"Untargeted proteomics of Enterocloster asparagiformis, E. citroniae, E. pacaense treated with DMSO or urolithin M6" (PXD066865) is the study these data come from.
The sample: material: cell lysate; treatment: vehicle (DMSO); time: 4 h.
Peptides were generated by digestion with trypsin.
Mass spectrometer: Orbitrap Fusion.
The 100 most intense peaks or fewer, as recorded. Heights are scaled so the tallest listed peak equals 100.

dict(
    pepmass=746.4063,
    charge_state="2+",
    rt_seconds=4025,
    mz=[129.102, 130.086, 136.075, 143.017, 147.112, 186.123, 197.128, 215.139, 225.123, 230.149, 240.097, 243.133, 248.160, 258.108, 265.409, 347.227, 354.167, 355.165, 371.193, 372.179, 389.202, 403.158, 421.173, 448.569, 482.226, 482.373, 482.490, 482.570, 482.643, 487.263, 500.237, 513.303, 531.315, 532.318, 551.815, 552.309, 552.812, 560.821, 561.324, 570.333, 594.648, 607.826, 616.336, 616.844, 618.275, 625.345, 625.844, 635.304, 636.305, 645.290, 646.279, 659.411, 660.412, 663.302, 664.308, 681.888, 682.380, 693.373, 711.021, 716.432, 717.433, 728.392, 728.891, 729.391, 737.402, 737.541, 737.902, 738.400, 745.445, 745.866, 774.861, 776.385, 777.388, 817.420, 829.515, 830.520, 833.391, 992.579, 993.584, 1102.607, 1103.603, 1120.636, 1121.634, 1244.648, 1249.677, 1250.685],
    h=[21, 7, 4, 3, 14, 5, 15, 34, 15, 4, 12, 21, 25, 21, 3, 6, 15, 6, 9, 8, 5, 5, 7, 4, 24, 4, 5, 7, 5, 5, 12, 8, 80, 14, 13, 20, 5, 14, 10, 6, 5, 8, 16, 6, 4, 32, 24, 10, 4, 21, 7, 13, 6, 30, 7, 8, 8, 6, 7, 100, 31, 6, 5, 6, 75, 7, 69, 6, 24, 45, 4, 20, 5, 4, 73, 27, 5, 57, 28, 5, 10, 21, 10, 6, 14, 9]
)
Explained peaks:
129.10	y1-H2O+
130.09	y1-NH3+
136.08	imm. Y
147.11	y1+
186.12	GK internal
215.14	a2+
225.12	b2-H2O+
230.15	y2-H2O+
240.10	EQ-H2O internal
243.13	b2+
248.16	y2+
258.11	EQ internal
347.23	y3+
354.17	b3-H2O+
371.19	LEQ internal
372.18	b3+
403.16	EQY-H2O internal
421.17	EQY internal
482.23	b4-H2O+
500.24	b4+
513.30	y5-H2O+
531.32	y5+
532.32	y5+ isotope
551.82	y10-H2O++
552.31	y10-NH3++
552.81	y10-NH3++ isotope
560.82	y10++
561.32	y10++ isotope
616.34	y11-H2O++
625.35	y11++
625.84	y11++ isotope
635.30	a5+
636.31	a5+ isotope
645.29	b5-H2O+
646.28	b5-NH3+
659.41	y6+
660.41	y6+ isotope
663.30	b5+
664.31	b5+ isotope
681.89	y12++
716.43	y7+
717.43	y7+ isotope
737.40	precursor-H2O++
737.90	precursor-H2O++ isotope
738.40	precursor-H2O++ 2nd isotope
776.39	b6+
777.39	b6+ isotope
829.52	y8+
830.52	y8+ isotope
833.39	b7+
992.58	y9+
993.58	y9+ isotope
1103.60	y10-NH3+
1120.64	y10+
1121.63	y10+ isotope
1244.65	b11+
1249.68	y11+
1250.69	y11+ isotope
Best match: ELEQYIGKPSVTK, firm, 99%
Elemental formula: C67H110N16O22
Calculated monoisotopic mass: 1490.7981 Da
Intensity explained: 84%
Cleavages seen: 11 of 12
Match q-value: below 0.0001
Source protein: Phosphoenolpyruvate-protein phosphotransferase (ptsI, C0D234)
Protein positions: 250-262
Order not fixed by the main ion series: P9-S10